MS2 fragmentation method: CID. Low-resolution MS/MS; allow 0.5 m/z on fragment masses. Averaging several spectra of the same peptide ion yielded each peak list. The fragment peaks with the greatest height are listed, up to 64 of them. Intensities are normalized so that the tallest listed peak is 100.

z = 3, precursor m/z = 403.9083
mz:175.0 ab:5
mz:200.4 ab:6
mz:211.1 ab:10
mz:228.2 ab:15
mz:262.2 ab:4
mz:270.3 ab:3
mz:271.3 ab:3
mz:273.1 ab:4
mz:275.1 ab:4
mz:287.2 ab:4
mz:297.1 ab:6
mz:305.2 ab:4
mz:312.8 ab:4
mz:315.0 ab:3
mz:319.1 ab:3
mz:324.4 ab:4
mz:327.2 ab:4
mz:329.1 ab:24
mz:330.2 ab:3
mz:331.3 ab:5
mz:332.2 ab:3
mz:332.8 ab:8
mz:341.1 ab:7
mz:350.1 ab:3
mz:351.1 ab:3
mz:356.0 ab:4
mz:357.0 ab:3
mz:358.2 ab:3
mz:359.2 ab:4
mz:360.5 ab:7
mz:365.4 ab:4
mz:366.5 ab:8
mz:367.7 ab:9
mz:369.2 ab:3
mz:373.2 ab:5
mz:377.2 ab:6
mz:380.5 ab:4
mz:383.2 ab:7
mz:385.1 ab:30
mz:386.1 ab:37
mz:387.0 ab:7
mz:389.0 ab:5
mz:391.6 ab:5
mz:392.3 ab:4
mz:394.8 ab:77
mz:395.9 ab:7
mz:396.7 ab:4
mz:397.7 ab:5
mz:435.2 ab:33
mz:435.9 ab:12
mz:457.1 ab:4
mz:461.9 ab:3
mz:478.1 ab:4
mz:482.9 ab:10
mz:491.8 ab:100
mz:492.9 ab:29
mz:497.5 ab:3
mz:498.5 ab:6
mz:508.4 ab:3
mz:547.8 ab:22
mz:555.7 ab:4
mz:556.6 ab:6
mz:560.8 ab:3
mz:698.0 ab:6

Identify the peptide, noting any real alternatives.
VQLPLFLHSR, probability 99%

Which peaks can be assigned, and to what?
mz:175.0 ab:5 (n/a)
mz:200.4 ab:6 (n/a)
mz:211.1 ab:10 (b2-NH3)
mz:228.2 ab:15 (b2)
mz:262.2 ab:4 (y2)
mz:270.3 ab:3 (n/a)
mz:271.3 ab:3 (n/a)
mz:273.1 ab:4 (n/a)
mz:275.1 ab:4 (n/a)
mz:287.2 ab:4 (n/a)
mz:297.1 ab:6 (n/a)
mz:305.2 ab:4 (n/a)
mz:312.8 ab:4 (n/a)
mz:315.0 ab:3 (n/a)
mz:319.1 ab:3 (n/a)
mz:324.4 ab:4 (n/a)
mz:327.2 ab:4 (n/a)
mz:329.1 ab:24 (n/a)
mz:330.2 ab:3 (n/a)
mz:331.3 ab:5 (n/a)
mz:332.2 ab:3 (n/a)
mz:332.8 ab:8 (n/a)
mz:341.1 ab:7 (n/a)
mz:350.1 ab:3 (n/a)
mz:351.1 ab:3 (n/a)
mz:356.0 ab:4 (n/a)
mz:357.0 ab:3 (n/a)
mz:358.2 ab:3 (n/a)
mz:359.2 ab:4 (n/a)
mz:360.5 ab:7 (n/a)
mz:365.4 ab:4 (n/a)
mz:366.5 ab:8 (n/a)
mz:367.7 ab:9 (n/a)
mz:369.2 ab:3 (n/a)
mz:373.2 ab:5 (n/a)
mz:377.2 ab:6 (n/a)
mz:380.5 ab:4 (n/a)
mz:383.2 ab:7 (n/a)
mz:385.1 ab:30 (n/a)
mz:386.1 ab:37 (n/a)
mz:387.0 ab:7 (n/a)
mz:389.0 ab:5 (n/a)
mz:391.6 ab:5 (n/a)
mz:392.3 ab:4 (n/a)
mz:394.8 ab:77 (n/a)
mz:395.9 ab:7 (n/a)
mz:396.7 ab:4 (n/a)
mz:397.7 ab:5 (n/a)
mz:435.2 ab:33 (y7 2+)
mz:435.9 ab:12 (n/a)
mz:457.1 ab:4 (n/a)
mz:461.9 ab:3 (n/a)
mz:478.1 ab:4 (n/a)
mz:482.9 ab:10 (y8-H2O 2+)
mz:491.8 ab:100 (y8 2+)
mz:492.9 ab:29 (n/a)
mz:497.5 ab:3 (n/a)
mz:498.5 ab:6 (n/a)
mz:508.4 ab:3 (n/a)
mz:547.8 ab:22 (n/a)
mz:555.7 ab:4 (n/a)
mz:556.6 ab:6 (n/a)
mz:560.8 ab:3 (n/a)
mz:698.0 ab:6 (n/a)

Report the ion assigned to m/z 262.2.
The ion y2 gives the peak at m/z 262.2; it corresponds to the last 2 residues (SR), charge 1+.

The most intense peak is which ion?
Peak at m/z 491.8, assigned y8 2+: the last 8 residues (LPLFLHSR), charge 2+.

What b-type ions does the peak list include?
b2.